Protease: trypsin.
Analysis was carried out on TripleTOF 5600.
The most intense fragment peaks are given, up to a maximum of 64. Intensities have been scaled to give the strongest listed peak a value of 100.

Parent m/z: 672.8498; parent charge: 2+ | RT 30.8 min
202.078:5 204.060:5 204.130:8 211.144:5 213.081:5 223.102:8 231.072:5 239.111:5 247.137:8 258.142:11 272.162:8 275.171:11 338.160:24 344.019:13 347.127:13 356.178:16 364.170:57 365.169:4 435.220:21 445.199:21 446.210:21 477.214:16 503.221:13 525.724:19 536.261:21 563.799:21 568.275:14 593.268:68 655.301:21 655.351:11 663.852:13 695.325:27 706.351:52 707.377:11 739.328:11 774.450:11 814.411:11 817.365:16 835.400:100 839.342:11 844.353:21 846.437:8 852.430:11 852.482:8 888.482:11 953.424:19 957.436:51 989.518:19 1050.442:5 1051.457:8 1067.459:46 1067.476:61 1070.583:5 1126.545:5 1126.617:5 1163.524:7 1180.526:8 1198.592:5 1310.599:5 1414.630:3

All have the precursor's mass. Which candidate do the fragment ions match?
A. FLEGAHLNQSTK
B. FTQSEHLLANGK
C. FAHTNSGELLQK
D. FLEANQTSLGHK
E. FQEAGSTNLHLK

Option: C; peptide: FAHTNSGELLQK. Matched b and y ions stand at 1 for A, 2 for B, 9 for C, 1 for D and 1 for E.

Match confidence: 0.99
Fragment matches: 957.436 b(9)+, 338.160 b(3)-H2O+, 563.799 y(10)++, 844.353 b(8)+, 989.518 y(9)+, 356.178 b(3)+, 663.852 p-H2O++, 258.142 y(2)-NH3+, 275.171 y(2)+, 774.450 y(7)+, 888.482 y(8)+, 1198.592 b(11)+